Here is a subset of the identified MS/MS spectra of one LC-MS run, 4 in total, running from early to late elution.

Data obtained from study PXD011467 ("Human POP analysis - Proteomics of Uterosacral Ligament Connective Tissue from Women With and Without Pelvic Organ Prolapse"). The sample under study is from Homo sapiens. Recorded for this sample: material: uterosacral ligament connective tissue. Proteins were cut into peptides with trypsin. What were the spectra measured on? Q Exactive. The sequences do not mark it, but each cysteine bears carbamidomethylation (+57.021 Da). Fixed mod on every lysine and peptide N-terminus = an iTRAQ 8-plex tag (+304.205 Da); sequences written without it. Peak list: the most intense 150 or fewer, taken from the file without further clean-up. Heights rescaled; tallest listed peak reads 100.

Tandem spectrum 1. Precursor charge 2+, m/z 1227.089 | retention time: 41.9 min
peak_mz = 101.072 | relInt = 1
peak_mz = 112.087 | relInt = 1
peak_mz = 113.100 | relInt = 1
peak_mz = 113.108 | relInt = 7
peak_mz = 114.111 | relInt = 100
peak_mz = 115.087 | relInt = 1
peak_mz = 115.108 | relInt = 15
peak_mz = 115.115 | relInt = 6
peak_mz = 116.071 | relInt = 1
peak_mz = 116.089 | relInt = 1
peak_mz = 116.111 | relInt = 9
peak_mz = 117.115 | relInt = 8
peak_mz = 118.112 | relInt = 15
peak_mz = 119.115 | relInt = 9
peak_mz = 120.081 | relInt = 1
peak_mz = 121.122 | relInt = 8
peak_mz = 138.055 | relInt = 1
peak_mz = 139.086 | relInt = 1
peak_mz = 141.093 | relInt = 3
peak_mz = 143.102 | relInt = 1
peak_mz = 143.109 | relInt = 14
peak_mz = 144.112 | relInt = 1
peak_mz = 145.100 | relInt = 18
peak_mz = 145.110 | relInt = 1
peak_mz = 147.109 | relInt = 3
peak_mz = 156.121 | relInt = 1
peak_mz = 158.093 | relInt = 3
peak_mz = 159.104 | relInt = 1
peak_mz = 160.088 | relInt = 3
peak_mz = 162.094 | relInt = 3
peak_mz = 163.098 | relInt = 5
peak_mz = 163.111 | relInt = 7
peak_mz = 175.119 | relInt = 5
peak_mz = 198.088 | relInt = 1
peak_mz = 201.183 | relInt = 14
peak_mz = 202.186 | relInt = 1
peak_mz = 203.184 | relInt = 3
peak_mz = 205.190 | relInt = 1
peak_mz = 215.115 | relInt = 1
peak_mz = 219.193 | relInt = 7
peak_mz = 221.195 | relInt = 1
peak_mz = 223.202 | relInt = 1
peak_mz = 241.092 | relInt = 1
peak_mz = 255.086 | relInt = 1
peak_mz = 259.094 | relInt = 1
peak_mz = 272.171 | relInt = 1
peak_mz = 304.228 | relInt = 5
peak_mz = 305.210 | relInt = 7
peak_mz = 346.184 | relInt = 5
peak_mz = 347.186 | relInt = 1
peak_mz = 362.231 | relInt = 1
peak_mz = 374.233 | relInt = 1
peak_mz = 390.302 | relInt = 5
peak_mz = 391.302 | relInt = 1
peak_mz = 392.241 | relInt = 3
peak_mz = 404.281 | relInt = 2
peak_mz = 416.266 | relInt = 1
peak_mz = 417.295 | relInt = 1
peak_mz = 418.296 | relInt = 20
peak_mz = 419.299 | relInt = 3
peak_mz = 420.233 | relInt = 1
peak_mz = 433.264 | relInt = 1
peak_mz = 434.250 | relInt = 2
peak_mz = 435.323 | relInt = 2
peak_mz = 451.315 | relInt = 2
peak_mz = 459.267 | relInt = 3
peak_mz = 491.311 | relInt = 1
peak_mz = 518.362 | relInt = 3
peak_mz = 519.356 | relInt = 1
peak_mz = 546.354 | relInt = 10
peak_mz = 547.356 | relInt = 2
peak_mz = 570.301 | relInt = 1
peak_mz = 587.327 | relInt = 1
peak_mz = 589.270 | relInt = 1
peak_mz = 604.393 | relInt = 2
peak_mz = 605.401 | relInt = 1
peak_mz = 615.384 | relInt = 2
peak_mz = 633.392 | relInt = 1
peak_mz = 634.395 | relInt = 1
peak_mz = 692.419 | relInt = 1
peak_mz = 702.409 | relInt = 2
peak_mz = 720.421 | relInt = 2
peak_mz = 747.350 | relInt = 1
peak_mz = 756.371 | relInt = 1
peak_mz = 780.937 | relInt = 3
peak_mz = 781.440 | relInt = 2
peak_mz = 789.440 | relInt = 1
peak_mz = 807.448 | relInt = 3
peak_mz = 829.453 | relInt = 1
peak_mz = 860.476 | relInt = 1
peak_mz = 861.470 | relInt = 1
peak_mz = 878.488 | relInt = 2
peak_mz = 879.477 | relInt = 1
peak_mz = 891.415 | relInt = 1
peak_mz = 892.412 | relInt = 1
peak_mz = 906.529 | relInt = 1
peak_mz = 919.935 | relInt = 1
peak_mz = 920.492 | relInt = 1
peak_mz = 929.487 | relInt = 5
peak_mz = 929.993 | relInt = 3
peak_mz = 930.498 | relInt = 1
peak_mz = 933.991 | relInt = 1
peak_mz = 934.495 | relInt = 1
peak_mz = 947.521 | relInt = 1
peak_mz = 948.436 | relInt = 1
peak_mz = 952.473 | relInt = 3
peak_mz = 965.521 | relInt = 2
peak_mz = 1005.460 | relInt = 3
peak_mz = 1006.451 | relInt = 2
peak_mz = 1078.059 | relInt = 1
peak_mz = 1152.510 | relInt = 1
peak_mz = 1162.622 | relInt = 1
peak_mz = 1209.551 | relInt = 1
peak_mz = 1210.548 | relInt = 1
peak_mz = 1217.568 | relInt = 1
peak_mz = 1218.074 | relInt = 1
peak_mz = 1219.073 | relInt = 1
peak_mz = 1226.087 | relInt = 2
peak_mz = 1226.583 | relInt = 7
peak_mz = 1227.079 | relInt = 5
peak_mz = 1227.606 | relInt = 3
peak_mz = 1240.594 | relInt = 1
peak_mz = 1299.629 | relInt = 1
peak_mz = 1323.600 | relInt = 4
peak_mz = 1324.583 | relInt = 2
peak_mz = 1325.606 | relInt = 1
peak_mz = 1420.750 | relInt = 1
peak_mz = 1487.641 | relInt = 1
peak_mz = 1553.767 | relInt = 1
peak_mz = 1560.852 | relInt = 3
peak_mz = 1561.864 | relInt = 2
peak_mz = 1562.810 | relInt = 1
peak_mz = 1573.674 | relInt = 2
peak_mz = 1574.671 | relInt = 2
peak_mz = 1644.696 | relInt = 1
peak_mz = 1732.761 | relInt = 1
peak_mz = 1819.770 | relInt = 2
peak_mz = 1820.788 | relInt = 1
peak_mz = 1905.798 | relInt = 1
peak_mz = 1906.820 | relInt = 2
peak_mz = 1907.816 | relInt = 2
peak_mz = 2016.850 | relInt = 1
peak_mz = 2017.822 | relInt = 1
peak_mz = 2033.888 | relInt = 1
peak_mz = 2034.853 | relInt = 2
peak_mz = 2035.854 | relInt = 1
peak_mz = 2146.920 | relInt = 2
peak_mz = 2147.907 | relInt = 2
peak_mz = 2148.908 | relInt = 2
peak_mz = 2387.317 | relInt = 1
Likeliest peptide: LQSSSASYGGGFGGGSCQLGGGR isolated at M+2 99%
Protein match: Keratin, type I cytoskeletal 13 (KRT13, P13646); Taxon: Homo sapiens; Order not fixed by the main ion series: G15-S16
Peaks accounted for:
175.119 y1
346.184 y4
459.267 y5
587.327 y6
747.350 y7
891.415 y9
948.436 y10
1005.460 y11
1152.510 y12
1209.551 y13
1323.600 y15
1573.674 y17
1644.696 y18
1905.798 y21
2033.888 y22
418.296 b1
546.354 b2
633.392 b3
720.421 b4
807.448 b5
878.488 b6
965.521 b7
1299.629 b11
158.093 y1-NH3
215.115 y2-NH3
570.301 y6-NH3
2016.850 y22-NH3
615.384 b3-H2O
702.409 b4-H2O
789.440 b5-H2O
860.476 b6-H2O
947.521 b7-H2O
390.302 a1
518.362 a2
692.419 a4
1217.568 prec-NH3 2+
1226.087 prec 2+
101.072 imm. Q
112.087 imm. R-NH3
305.210 cleaved tag
113.108 reporter
114.111 reporter
115.108 reporter
115.115 reporter
116.111 reporter
117.115 reporter
118.112 reporter
119.115 reporter
121.122 reporter
347.186 y4 iso1
391.302 a1 iso1
419.299 b1 iso1
547.356 b2 iso1
634.395 b3 iso1
892.412 y9 iso1
1210.548 y13 iso1
1218.074 prec-NH3 2+ iso1
1226.583 prec 2+ iso1
1227.079 prec 2+ iso2
1574.671 y17 iso1

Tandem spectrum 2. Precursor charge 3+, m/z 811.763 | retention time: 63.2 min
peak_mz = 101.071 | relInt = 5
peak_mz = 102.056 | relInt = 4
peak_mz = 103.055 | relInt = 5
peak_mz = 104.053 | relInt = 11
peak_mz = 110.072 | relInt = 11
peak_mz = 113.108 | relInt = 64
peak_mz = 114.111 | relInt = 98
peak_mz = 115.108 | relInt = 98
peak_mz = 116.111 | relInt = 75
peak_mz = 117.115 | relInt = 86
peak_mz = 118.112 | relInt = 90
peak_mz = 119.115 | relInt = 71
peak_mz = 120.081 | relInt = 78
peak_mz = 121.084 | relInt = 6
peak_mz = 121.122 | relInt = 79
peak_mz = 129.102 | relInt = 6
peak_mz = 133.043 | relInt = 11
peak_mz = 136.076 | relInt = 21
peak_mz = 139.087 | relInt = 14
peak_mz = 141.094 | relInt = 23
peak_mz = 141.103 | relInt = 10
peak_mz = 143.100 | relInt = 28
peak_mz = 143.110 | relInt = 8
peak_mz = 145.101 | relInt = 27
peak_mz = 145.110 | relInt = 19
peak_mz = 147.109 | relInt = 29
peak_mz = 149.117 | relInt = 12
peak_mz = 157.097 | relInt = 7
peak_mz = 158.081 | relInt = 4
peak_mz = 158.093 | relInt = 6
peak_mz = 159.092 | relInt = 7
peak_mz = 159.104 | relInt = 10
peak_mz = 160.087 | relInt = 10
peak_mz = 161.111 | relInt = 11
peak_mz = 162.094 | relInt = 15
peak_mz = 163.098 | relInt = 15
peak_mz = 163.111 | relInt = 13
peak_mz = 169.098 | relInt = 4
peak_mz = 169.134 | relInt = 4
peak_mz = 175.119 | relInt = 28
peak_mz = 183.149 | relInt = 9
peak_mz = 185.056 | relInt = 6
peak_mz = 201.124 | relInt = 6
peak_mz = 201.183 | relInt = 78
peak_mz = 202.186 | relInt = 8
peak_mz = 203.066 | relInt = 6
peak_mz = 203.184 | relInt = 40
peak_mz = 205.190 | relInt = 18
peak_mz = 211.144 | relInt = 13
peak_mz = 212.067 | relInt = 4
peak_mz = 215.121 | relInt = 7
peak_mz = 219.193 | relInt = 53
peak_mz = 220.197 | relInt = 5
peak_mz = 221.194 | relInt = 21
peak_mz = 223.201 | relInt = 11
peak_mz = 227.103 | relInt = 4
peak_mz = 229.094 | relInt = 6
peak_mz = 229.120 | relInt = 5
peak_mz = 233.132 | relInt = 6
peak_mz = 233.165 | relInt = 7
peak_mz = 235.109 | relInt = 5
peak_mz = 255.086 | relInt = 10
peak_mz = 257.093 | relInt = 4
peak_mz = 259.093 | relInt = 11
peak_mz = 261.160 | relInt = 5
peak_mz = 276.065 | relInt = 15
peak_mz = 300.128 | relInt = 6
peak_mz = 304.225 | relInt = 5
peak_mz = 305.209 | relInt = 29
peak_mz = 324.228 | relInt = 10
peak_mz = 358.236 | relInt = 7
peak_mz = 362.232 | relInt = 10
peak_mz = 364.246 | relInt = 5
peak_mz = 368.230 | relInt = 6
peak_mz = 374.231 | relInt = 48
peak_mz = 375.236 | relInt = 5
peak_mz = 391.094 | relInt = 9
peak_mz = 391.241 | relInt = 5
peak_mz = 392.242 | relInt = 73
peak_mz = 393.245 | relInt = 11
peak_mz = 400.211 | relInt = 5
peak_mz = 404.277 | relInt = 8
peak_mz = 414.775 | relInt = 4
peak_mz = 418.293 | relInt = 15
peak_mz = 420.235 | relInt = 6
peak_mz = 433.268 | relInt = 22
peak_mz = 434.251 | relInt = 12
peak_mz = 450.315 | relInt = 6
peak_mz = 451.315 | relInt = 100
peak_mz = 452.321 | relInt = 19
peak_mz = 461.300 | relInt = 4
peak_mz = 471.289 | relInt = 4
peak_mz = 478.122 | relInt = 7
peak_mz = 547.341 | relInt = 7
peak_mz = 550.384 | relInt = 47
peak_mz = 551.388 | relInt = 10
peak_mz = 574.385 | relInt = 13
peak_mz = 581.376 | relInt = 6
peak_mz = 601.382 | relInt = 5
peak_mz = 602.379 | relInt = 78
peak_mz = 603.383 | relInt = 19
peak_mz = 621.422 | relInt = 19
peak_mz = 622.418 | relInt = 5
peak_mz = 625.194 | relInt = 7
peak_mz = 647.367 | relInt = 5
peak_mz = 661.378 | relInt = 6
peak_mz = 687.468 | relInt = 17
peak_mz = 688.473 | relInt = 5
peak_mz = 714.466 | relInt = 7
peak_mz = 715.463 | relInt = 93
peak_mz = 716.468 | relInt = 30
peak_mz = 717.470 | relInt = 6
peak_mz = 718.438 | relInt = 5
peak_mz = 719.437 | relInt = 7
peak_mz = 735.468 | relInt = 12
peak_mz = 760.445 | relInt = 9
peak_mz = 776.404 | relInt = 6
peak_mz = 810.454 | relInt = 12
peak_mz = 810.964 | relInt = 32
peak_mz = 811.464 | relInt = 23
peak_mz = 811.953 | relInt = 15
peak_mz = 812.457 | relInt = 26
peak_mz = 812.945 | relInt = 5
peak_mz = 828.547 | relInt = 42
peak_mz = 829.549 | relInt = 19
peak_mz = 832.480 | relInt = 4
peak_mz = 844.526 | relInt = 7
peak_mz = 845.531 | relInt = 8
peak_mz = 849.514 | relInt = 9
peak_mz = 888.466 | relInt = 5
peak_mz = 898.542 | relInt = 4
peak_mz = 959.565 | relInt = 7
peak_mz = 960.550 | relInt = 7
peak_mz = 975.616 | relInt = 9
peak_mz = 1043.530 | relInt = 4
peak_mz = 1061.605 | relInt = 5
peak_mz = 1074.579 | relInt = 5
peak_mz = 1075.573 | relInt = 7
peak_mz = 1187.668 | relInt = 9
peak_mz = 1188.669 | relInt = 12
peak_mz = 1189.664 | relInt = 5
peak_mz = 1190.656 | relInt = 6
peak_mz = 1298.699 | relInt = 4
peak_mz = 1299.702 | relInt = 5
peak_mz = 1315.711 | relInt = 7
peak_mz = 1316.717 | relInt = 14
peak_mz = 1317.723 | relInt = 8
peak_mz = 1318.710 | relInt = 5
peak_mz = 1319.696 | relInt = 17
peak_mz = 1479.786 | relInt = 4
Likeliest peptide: SPLIIFSDCDMNNAVK isolated at M+1 98%
Protein match: 4-trimethylaminobutyraldehyde dehydrogenase (ALDH9A1, P49189); Taxon: Homo sapiens; Order not fixed by the main ion series: P2-L3, S7-M11
Peaks accounted for:
451.315 y1
550.384 y2
621.422 y3
735.468 y4
368.230 y4 2+
849.514 y5
392.242 b1
602.379 b3
715.463 b4
828.547 b5
975.616 b6
718.438 y4-NH3
832.480 y5-NH3
471.289 b2-H2O
1319.696 b9-H2O
364.246 a1
461.300 a2
574.385 a3
687.468 a4
300.128 int(NNA)
324.228 int(PLI)
478.122 int(SDCD)
104.053 imm. M
133.043 imm. C(cam)
305.209 cleaved tag
113.108 reporter
114.111 reporter
115.108 reporter
116.111 reporter
117.115 reporter
118.112 reporter
119.115 reporter
121.122 reporter
393.245 b1 iso1
452.321 y1 iso1
551.388 y2 iso1
603.383 b3 iso1
688.473 a4 iso1
716.468 b4 iso1
717.470 b4 iso2
719.437 y4-NH3 iso1
829.549 b5 iso1

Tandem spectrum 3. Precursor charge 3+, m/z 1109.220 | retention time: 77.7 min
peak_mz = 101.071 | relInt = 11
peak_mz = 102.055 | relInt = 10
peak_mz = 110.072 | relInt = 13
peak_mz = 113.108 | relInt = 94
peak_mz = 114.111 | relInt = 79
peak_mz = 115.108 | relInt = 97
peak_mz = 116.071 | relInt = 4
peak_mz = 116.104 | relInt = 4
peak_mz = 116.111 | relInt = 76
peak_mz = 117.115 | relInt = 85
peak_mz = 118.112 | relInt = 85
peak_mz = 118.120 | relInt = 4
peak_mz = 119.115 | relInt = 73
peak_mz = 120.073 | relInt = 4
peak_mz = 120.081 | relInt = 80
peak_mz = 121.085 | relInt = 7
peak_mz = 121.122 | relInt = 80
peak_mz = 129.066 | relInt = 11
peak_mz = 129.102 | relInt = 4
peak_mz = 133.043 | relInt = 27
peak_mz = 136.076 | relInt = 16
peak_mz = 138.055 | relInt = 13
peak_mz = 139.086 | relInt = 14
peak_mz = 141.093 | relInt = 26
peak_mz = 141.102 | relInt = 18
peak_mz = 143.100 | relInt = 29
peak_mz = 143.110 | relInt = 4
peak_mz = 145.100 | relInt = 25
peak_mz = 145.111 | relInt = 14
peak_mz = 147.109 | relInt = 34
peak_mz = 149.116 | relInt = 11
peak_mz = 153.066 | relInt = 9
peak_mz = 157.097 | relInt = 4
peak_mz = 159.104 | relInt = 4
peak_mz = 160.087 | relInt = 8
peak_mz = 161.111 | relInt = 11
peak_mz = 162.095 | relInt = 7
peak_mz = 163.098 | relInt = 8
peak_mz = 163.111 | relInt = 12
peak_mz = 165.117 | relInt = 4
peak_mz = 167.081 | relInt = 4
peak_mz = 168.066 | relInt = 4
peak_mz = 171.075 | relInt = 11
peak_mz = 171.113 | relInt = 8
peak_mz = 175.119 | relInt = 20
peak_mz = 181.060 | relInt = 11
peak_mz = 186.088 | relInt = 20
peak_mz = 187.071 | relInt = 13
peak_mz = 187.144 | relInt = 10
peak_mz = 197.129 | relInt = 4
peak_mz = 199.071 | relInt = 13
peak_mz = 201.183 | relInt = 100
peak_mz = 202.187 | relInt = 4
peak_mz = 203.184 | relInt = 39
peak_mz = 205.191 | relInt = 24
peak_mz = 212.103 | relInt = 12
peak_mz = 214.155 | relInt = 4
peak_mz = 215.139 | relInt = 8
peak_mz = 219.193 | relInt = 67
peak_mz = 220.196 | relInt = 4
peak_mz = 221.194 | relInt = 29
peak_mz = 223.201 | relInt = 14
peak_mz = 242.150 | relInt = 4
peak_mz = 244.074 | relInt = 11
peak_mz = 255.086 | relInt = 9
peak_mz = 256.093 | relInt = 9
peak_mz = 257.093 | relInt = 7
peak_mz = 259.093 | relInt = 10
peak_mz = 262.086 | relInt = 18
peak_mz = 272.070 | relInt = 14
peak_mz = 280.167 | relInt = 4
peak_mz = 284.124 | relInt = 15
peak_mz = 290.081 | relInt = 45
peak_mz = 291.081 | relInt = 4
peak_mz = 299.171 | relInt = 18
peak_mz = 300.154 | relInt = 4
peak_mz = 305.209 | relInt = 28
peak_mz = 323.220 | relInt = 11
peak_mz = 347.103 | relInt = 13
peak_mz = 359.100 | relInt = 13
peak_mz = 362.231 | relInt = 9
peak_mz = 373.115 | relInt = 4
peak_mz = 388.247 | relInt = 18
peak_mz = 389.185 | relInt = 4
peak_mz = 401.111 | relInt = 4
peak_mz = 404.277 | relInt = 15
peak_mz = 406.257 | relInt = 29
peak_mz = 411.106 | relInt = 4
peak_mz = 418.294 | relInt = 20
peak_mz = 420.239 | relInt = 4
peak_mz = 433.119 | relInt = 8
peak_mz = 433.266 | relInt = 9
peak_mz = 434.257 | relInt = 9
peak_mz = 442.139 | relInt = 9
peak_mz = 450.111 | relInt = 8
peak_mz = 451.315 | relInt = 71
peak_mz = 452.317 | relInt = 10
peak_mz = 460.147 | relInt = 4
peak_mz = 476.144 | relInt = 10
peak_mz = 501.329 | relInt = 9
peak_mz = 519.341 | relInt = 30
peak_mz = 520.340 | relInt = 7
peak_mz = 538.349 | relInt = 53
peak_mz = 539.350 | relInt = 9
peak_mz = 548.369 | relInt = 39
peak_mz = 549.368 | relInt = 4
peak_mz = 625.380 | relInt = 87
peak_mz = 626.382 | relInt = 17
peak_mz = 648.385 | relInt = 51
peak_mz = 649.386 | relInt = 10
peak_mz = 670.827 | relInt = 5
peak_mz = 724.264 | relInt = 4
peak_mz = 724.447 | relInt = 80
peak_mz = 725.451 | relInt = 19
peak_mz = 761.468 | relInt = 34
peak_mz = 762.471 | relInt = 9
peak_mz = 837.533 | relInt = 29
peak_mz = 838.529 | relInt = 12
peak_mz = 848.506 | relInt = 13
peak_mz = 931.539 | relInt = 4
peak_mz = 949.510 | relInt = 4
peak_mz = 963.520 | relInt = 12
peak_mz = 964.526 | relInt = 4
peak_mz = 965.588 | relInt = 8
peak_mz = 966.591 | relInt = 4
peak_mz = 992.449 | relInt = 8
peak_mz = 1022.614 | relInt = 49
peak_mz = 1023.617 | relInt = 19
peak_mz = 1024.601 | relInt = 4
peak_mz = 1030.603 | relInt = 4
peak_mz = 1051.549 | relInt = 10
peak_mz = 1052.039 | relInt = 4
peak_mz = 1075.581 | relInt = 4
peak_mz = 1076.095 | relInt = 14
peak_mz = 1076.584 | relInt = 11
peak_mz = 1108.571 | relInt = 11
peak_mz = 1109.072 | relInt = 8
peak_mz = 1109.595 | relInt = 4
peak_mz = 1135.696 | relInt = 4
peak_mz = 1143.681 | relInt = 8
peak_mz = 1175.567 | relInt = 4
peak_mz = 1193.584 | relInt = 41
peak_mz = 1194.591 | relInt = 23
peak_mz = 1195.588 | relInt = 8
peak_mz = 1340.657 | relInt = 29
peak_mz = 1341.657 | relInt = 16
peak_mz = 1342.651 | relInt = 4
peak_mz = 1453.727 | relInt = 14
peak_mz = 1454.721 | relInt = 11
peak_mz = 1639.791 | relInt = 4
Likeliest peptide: TIELSDDDFLGECECTLGQIVSSK isolated at M+1 99%
Protein match: Copine-3 (CPNE3, O75131); Taxon: Homo sapiens; Order not fixed by the main ion series: G11-E12, C13-T16
Peaks accounted for:
451.315 y1
538.349 y2
625.380 y3
724.447 y4
837.533 y5
965.588 y6
1022.614 y7
1135.696 y8
406.257 b1
519.341 b2
648.385 b3
761.468 b4
848.506 b5
963.520 b6
1193.584 b8
1340.657 b9
1453.727 b10
1639.791 b12
520.340 y2-H2O
501.329 b2-H2O
1175.567 b8-H2O
299.171 int(LGQ)
300.154 int(LGE)
347.103 int(GEC)
433.119 int(SDDD)
450.111 int(CEC)
476.144 int(GECE)
101.071 imm. Q
102.055 imm. E
133.043 imm. C(cam)
305.209 cleaved tag
113.108 reporter
114.111 reporter
115.108 reporter
116.104 reporter
116.111 reporter
117.115 reporter
118.112 reporter
118.120 reporter
119.115 reporter
121.122 reporter
452.317 y1 iso1
539.350 y2 iso1
626.382 y3 iso1
649.386 b3 iso1
725.451 y4 iso1
762.471 b4 iso1
838.529 y5 iso1
964.526 b6 iso1
966.591 y6 iso1
1023.617 y7 iso1
1194.591 b8 iso1
1195.588 b8 iso2
1341.657 b9 iso1
1342.651 b9 iso2
1454.721 b10 iso1

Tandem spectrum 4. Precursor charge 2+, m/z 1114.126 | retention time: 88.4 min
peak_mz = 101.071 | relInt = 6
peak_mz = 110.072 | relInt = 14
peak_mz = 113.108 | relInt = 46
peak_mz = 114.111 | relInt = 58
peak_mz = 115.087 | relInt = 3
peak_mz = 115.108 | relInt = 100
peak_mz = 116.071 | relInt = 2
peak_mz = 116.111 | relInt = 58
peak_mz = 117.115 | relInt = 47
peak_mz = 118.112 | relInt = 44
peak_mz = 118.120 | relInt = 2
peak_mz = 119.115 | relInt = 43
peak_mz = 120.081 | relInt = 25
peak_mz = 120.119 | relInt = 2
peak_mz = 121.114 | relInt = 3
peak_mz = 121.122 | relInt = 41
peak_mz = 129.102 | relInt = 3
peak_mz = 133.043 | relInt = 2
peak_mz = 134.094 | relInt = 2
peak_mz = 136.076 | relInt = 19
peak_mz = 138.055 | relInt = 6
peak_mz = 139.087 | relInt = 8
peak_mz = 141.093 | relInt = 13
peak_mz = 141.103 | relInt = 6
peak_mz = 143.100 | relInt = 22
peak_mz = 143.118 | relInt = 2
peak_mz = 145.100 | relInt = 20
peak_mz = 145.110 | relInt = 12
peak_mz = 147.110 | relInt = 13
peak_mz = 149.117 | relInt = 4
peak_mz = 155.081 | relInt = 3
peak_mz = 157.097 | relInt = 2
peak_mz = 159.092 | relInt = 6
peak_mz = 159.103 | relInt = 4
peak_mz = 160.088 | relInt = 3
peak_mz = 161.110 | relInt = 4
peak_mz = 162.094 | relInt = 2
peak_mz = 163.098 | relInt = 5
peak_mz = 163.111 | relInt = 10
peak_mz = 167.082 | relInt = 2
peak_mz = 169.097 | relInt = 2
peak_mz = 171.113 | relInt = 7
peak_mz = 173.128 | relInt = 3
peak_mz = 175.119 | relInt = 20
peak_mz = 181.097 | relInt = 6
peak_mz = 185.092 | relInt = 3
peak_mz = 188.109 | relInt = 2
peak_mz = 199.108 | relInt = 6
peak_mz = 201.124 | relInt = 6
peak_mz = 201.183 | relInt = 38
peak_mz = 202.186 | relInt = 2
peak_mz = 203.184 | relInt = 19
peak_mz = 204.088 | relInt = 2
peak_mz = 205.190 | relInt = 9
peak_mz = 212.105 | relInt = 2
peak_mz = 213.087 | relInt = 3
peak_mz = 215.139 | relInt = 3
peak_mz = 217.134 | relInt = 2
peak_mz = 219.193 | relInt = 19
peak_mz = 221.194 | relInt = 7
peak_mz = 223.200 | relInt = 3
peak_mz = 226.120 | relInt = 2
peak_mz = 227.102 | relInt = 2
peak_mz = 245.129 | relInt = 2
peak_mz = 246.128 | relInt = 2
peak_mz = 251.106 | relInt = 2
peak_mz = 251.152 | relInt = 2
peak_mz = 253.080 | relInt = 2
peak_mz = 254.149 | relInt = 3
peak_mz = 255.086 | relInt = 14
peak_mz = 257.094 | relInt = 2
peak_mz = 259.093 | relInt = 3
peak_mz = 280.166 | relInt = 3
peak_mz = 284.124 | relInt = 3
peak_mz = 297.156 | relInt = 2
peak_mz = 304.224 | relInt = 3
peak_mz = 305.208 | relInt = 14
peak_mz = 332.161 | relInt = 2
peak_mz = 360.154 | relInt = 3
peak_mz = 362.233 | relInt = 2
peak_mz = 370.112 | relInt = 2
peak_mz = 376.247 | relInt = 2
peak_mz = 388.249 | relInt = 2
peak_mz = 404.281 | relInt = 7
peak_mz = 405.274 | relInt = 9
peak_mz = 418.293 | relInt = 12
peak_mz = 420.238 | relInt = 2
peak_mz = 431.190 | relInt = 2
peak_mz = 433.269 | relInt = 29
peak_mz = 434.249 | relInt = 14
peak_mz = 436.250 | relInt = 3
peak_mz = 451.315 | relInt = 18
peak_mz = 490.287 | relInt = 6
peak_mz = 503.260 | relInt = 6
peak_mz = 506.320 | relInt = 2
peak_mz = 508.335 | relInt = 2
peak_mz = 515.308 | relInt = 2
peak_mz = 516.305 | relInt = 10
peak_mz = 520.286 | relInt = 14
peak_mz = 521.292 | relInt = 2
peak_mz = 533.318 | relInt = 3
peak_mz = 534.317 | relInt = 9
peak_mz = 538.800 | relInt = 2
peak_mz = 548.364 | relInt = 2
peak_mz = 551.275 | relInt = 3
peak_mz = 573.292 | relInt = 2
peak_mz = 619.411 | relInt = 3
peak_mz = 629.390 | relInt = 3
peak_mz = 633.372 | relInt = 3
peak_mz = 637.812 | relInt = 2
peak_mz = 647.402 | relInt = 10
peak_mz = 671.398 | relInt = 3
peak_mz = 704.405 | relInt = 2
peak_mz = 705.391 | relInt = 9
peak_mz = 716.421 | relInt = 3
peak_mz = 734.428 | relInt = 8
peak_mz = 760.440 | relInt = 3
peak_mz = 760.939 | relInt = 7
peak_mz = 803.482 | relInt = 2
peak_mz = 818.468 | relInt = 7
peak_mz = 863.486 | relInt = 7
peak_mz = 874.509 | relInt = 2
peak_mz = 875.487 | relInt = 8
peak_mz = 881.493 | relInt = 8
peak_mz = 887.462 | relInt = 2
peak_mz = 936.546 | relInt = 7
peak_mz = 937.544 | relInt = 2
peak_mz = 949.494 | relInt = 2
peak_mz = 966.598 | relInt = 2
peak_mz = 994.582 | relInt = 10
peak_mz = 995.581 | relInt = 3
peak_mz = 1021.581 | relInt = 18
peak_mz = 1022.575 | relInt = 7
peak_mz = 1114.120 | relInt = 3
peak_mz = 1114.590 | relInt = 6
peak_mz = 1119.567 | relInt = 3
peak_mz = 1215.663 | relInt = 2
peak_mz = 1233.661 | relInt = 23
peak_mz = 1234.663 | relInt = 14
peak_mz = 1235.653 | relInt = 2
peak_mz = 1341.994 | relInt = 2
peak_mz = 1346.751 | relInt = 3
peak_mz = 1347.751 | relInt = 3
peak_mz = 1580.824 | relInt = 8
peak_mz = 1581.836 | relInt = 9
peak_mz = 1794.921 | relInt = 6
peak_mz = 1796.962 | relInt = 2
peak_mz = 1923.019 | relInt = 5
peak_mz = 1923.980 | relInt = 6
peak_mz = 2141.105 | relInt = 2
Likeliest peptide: QTISFIPDFAVAIPTFR 99%
Protein match: Collagen alpha-3(VI) chain (COL6A3, P12111); Taxon: Homo sapiens; Cleavage: one end was not made by the enzyme; Order not fixed by the main ion series: P7-D8, P14-F16
Peaks accounted for:
175.119 y1
520.286 y4
633.372 y5
704.405 y6
803.482 y7
874.509 y8
1021.581 y9
1233.661 y11
1346.751 y12
1580.824 y14
433.269 b1
534.317 b2
647.402 b3
734.428 b4
881.493 b5
994.582 b6
503.260 y4-NH3
1119.567 y10-NH3
1215.663 y11-H2O
516.305 b2-H2O
629.390 b3-H2O
716.421 b4-H2O
863.486 b5-H2O
405.274 a1
506.320 a2
619.411 a3
1114.120 prec 2+
360.154 int(PDF)
431.190 int(PDFA)
101.071 imm. Q
113.108 reporter
114.111 reporter
115.108 reporter
116.111 reporter
117.115 reporter
118.112 reporter
118.120 reporter
119.115 reporter
120.119 reporter
121.114 reporter
121.122 reporter
521.292 y4 iso1
995.581 b6 iso1
1234.663 y11 iso1
1347.751 y12 iso1
1581.836 y14 iso1